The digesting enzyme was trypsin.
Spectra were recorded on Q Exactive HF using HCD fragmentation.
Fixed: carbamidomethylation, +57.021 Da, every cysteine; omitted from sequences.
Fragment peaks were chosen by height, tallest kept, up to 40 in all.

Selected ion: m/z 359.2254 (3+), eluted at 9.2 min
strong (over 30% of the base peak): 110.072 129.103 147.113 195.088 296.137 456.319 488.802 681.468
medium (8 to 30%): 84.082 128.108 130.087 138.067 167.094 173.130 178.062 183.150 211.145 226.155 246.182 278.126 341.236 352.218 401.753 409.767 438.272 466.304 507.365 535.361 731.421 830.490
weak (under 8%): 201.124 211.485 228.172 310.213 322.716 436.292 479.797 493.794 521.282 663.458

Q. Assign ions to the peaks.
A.
* 147.11 = y1+
* 246.18 = y2+
* 456.32 = y4+
* 681.47 = y6+
* 341.24 = y6++
* 409.77 = y7++
* 488.80 = y9++
* 201.12 = b2+
* 830.49 = b8+
* 129.10 = y1-H2O+
* 130.09 = y1-NH3+
* 228.17 = y2-H2O+
* 479.80 = y9-H2O++
* 173.13 = a2+
* 167.09 = GH-CO internal
* 183.15 = PI-CO internal
* 195.09 = GH internal
* 211.15 = PI internal
* 226.16 = PK internal
* 278.13 = TGH-H2O internal
* 296.14 = TGH internal
* 310.21 = PIV internal
* 436.29 = PKPI internal
* 535.36 = PKPIV internal
* 84.08 = immonium K-NH3
* 110.07 = immonium H

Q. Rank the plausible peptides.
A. VTGHPKPIVK
Assignment confidence: 0.99

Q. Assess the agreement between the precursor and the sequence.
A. With a calculated m/z of 359.2256, the error comes to -0.6 ppm.

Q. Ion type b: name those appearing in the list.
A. b2 and b8.

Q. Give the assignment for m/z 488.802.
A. It is y9++ at m/z 488.802: the last 9 residues (TGHPKPIVK), charge 2+.